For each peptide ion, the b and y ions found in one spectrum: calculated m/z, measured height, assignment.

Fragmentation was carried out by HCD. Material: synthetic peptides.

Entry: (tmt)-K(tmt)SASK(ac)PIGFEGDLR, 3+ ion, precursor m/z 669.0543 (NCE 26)
  175.1190  5 (y1)
  288.2030  100 (y2)
  294.2177  2 (b1++)
  337.7337  1 (b2++)
  373.2523  5 (b3++)
  416.7683  4 (b4++)
  460.2514  6 (y4)
  501.8210  55 (b5++)
  502.2640  7 (y9++)
  550.3474  5 (b6++)
  587.3168  1 (y10++)
  587.4281  1 (b1)
  589.2940  2 (y5)
  606.8895  24 (b7++)
  635.4002  9 (b8++)
  708.9344  7 (b9++)
  736.3624  2 (y6)
  745.4973  1 (b3)
  773.4557  11 (b10++)
  793.3839  10 (y7)
  801.9664  2 (b11++)
  832.5293  2 (b4)
  859.4799  86 (b12++)
  906.4680  2 (y8)
  916.0219  2 (b13++)
  1002.6348  7 (b5)
  1003.5208  13 (y9)
  1260.6583  1 (y11)

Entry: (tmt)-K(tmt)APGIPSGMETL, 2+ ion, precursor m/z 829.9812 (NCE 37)
  132.1019  18 (y1)
  233.1496  32 (y2)
  362.1922  1 (y3)
  511.8418  7 (b6++)
  555.3578  41 (b7++)
  583.8685  100 (b8++)
  587.4281  90 (b1)
  649.3887  35 (b9++)
  658.4652  69 (b2)
  713.9100  37 (b10++)
  734.3389  21 (y7)
  764.4339  7 (b11++)
  812.5394  63 (b4)
  925.6235  62 (b5)
  1001.4972  3 (y10)
  1109.7083  4 (b7)
  1166.7297  7 (b8)
  1297.7703  3 (b9)
  1426.8129  1 (b10)

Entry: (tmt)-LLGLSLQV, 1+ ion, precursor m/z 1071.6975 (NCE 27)
  246.1448  4 (y2)
  343.2543  31 (b1)
  359.2289  3 (y3)
  456.3383  52 (b2)
  513.3598  32 (b3)
  626.4438  78 (b4)
  713.4759  77 (b5)
  729.4505  12 (y7)
  826.5599  81 (b6)
  954.6185  100 (b7)

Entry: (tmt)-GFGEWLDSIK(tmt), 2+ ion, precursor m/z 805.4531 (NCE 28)
  287.1917  9 (b1)
  376.2757  40 (y1)
  434.2601  12 (b2)
  489.3598  11 (y2)
  491.2816  5 (b3)
  576.3918  100 (y3)
  620.3242  26 (b4)
  691.4188  17 (y4)
  919.4875  12 (b6)
  990.5822  20 (y6)
  1034.5144  76 (b7)
  1119.6248  3 (y7)
  1121.5465  8 (b8)
  1176.6462  11 (y8)
  1234.6306  13 (b9)

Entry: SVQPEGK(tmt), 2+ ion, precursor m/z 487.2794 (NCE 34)
  187.1077  21 (b2)
  315.1663  11 (b3)
  330.1999  31 (y4++)
  376.2757  12 (y1)
  433.2972  28 (y2)
  562.3398  15 (y3)
  659.3926  100 (y4)
  787.4511  2 (y5)

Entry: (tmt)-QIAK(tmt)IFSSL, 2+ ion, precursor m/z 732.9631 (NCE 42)
  132.1019  2 (y1)
  219.1339  5 (y2)
  306.1660  1 (y3)
  358.2288  100 (b1)
  450.3076  55 (b4++)
  471.3128  38 (b2)
  506.8496  25 (b5++)
  542.3500  32 (b3)
  580.3838  16 (b6++)
  623.8998  9 (b7++)
  667.4158  3 (b8++)
  899.6078  3 (b4)
  923.5764  5 (y6)
  994.6135  8 (y7)
  1107.6975  5 (y8)

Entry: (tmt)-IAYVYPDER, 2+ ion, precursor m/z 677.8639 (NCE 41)
  175.1190  45 (y1)
  304.1616  100 (y2)
  343.2543  26 (b1)
  414.2914  38 (b2)
  516.2413  6 (y4)
  577.3547  40 (b3)
  676.4232  16 (b4)
  679.3046  3 (y5)
  778.3730  2 (y6)
  839.4865  3 (b5)
  941.4363  2 (y7)
  1012.4734  4 (y8)
  1051.5662  1 (b7)

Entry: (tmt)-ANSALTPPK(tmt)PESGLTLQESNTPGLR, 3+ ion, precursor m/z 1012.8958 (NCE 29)
  175.1190  11 (y1)
  301.2073  10 (b1)
  415.2502  6 (b2)
  442.2773  12 (y4)
  502.2823  10 (b3)
  543.3250  5 (y5)
  573.3194  24 (b4)
  657.3679  2 (y6)
  669.9109  73 (b9++)
  686.4034  38 (b5)
  744.3999  15 (y7)
  782.9586  15 (b11++)
  787.4511  73 (b6)
  826.4746  7 (b12++)
  849.9365  2 (y16++)
  854.9854  6 (b13++)
  873.4424  7 (y8)
  911.5273  10 (b14++)
  962.0512  7 (b15++)
  981.5566  4 (b8)
  1001.5010  8 (y9)
  1018.5933  4 (b16++)
  1028.5654  7 (y17++)
  1077.0918  11 (y18++)
  1082.6226  7 (b17++)
  1114.5851  7 (y10)
  1125.6182  100 (y19++)
  1147.1438  7 (b18++)
  1176.1421  15 (y20++)
  1215.6328  11 (y11)
  1232.6841  5 (y21++)
  1247.6813  4 (b20++)
  1268.2026  7 (y22++)
  1298.2052  4 (b21++)
  1311.7186  4 (y23++)
  1328.7168  4 (y12)
  1338.8146  4 (b9)
  1368.7401  8 (y24++)
  1385.7383  8 (y13)
  1431.7843  6 (b24++)
  1472.7704  15 (y14)
  1601.8130  2 (y15)
  1698.8657  42 (y16)

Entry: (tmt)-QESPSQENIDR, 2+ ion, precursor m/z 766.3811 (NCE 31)
  175.1190  100 (y1)
  290.1459  2 (y2)
  358.2288  41 (b1)
  487.2714  53 (b2)
  517.2729  36 (y4)
  574.3034  49 (b3)
  646.3155  3 (y5)
  758.3882  37 (b5)
  886.4468  5 (b6)
  958.4589  33 (y8)
  1015.4894  37 (b7)
  1045.4908  41 (y9)
  1129.5323  13 (b8)
  1174.5334  35 (y10)
  1242.6163  4 (b9)
  1357.6433  81 (b10)

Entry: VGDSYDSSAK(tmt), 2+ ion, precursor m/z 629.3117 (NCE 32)
  157.0972  7 (b2)
  272.1241  21 (b3)
  359.1561  15 (b4)
  376.2757  30 (y1)
  447.3128  44 (y2)
  522.2195  5 (b5)
  534.3448  51 (y3)
  621.3769  87 (y4)
  637.2464  9 (b6)
  736.4039  100 (y5)
  899.4672  32 (y6)
  986.4992  9 (y7)